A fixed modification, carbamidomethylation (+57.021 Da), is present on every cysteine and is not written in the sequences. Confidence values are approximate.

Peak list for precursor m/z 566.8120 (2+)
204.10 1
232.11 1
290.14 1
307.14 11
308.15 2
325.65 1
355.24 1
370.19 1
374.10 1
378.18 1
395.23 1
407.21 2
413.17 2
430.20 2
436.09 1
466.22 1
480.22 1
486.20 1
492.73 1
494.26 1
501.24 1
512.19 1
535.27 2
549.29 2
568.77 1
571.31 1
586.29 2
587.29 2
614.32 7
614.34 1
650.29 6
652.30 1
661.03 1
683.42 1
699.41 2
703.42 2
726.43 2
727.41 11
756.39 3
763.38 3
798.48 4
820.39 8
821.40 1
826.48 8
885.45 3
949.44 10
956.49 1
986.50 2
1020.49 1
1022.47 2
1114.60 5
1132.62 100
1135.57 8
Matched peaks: y(2) +CK at 307.14, y(6) at 703.42, b(4) at 430.20, b(5) +A at 501.24, b(6) +L at 614.32, b(7) +L at 727.41, b(8) +V at 826.48, b(9) +C at 986.50, b(4)-NH3 at 413.17, a(8) at 798.48, p at 1132.62
Best match: RASDALLVCK (99%)
Modifications: only the fixed ones
Chemical formula: C47H85N15O15S
Monoisotopic mass: 1131.6070 Da
Cleavages seen: 6 of 9
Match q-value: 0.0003
From protein: 5-dehydro-2-deoxygluconokinase IolC (iolC, A0A0H3C6B4)
Location: 235-244
Protein's organism: Caulobacter vibrioides

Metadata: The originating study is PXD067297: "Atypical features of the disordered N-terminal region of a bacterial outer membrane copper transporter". The sample was prepared from Caulobacter vibrioides NA1000. Conditions of this sample: strain: NA1000; medium: PYE. Digestion was done with trypsin. Acquisition instrument: timsTOF Pro.